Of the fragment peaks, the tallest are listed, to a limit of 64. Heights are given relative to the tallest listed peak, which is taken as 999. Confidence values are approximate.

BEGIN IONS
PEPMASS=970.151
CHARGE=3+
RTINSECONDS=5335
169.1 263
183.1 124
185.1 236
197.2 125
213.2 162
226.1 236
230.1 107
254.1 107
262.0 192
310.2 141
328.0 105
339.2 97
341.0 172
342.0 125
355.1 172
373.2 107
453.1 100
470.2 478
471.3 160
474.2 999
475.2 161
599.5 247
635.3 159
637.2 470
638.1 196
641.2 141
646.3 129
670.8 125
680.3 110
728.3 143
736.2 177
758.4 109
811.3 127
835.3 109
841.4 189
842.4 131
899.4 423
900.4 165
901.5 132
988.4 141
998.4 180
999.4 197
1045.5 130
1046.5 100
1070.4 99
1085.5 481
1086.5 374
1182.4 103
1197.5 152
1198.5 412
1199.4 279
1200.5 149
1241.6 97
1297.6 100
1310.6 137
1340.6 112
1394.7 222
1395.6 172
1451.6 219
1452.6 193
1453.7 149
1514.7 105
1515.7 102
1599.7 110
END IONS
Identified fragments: 262.0 (y2 +DK), 474.2 (y4 +PD), 637.2 (y5 +Y), 736.2 (y6 +V), 899.4 (y7 +Y), 998.4 (y8 +V), 1085.5 (y9 +S), 1198.5 (y10 +L), 1297.6 (y11 +V), 1394.7 (y12 +P), 1451.6 (y13 +G), 213.2 (b2 +DP), 341.0 (b3 +Q), 470.2 (b4 +E), 680.3 (b6 +PI), 811.3 (b7 +M), 1197.5 (b10 +KEE), 1310.6 (b11 +I), 1514.7 (b13 +FG), 453.1 (b4-NH3), 185.1 (a2), 471.3 (b4 isotope), 475.2 (y4 isotope), 638.1 (y5 isotope), 900.4 (y7 isotope), 1086.5 (y9 isotope), 1199.4 (y10 isotope), 1395.6 (y12 isotope), 1452.6 (y13 isotope), 1515.7 (b13 isotope)
Candidates, best first:
- DPQEPIMKEEIFGPVLSVYVYPDDK, probability 0.99
Modified residues: none
Explained intensity: 61%
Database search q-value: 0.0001
Protein match: Delta-1-pyrroline-5-carboxylate dehydrogenase, mitochondrial (ALDH4A1, P30038)
Position in protein: 438-462
Species: Homo sapiens
Stretches of unproven order: D1-P2, P5-I6, K8-E10, P22-D23, D24-K25

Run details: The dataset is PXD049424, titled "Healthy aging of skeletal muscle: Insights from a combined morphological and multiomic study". Sample origin: Homo sapiens. Sample conditions: material: skeletal muscle biopsy; clinical group: healthy (no neuromuscular disorder); extract: whole tissue protein lysate, tryptic digest. The protease here was trypsin. Instrument = Orbitrap Fusion Lumos; fragmentation = HCD. Fragment tolerance: 0.5 m/z.